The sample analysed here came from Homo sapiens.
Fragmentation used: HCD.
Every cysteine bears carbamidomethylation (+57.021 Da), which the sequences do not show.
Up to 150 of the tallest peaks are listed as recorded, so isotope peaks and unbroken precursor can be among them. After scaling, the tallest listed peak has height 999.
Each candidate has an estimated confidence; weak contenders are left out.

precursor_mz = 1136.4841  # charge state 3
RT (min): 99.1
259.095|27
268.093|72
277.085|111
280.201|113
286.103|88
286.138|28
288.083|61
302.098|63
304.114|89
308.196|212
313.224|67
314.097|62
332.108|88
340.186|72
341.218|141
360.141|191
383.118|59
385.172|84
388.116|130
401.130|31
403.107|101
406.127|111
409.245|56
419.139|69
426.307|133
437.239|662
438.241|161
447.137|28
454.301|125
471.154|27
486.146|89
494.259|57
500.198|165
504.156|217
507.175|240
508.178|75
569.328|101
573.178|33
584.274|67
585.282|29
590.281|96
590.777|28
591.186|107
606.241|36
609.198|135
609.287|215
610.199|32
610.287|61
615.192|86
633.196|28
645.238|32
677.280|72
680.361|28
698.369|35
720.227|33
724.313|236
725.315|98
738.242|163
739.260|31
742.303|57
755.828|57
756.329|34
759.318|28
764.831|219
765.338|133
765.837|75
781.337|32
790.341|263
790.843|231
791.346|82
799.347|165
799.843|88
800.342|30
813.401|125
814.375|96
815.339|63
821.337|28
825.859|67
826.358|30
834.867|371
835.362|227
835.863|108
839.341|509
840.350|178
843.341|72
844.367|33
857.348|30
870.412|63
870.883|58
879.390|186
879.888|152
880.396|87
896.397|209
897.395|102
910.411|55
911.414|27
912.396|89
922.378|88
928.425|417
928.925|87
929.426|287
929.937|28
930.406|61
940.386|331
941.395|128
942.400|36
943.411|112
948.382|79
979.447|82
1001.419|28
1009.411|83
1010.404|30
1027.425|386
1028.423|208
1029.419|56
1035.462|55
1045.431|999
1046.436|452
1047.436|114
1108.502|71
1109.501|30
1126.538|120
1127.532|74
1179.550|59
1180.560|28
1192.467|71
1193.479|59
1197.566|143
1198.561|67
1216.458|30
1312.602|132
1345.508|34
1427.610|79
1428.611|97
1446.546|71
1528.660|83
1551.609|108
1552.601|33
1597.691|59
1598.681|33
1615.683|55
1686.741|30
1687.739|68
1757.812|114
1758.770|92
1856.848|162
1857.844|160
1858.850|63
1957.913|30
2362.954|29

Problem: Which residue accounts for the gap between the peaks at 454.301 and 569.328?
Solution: The residue matching the gap of 115.027 is aspartate (D), residue mass 115.027.

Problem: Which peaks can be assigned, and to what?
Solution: 286.138 internal-GID, 288.083 internal-GDD, 302.098 internal-ADD, 304.114 y3-H2O, 308.196 internal-PPL, 313.224 a4, 314.097 internal-DDT-H2O, 332.108 internal-DDT, 340.186 internal-PLE, 341.218 b4, 360.141 internal-TEE, 385.172 internal-DPTA, 388.116 internal-EEM[Oxidation]-H2O, 403.107 internal-GDDD, 406.127 internal-EEM[Oxidation], 419.139 y4-H2O, 426.307 a5, 437.239 internal-PPLE, 438.241 internal-PPLE isotope, 447.137 internal-DDDT, 454.301 b5, 494.259 internal-PPLEG, 500.198 internal-PTADD, 507.175 internal-TEEM[Oxidation], 508.178 internal-TEEM[Oxidation] isotope, 569.328 b6, 591.186 y6-H2O, 609.198 y6, 609.287 internal-PPLEGD, 610.199 y6 isotope, 610.287 internal-PPLEGD isotope, 680.361 b7-H2O, 698.369 b7, 720.227 y7-H2O, 738.242 y7, 813.401 b8, 910.411 b9-H2O, 911.414 b9-H2O isotope, 928.425 b9, 929.426 b9 isotope, 948.382 y9, 1027.425 y10-H2O, 1028.423 y10-H2O isotope, 1029.419 y10-H2O 2nd isotope, 1045.431 y10, 1046.436 y10 isotope, 1047.436 y10 2nd isotope, 1108.502 b11-H2O, 1109.501 b11-H2O isotope, 1126.538 b11, 1127.532 b11 isotope, 1179.550 b12-H2O, 1180.560 b12-H2O isotope, 1192.467 y11, 1193.479 y11 isotope, 1197.566 b12, 1198.561 b12 isotope, 1312.602 b13, 1427.610 b14, 1428.611 b14 isotope, 1528.660 b15, 1551.609 y14, 1552.601 y14 isotope, 1597.691 b16-H2O, 1598.681 b16-H2O isotope, 1615.683 b16, 1686.741 b17, 1856.848 b19, 1857.844 b19 isotope, 1858.850 b19 2nd isotope, 1957.913 b20

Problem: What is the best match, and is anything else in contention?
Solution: LGLGIDEDDPTADDTSAAVTEEM[Oxidation]PPLEGDDDTS - 0.99

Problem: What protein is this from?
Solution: Heat shock protein HSP 90-alpha (HSP90AA1, P07900), residues 694 to 726.

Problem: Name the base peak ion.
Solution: m/z 1045.431, ion y10, the last 10 residues (PPLEGDDDTS), charge 1+.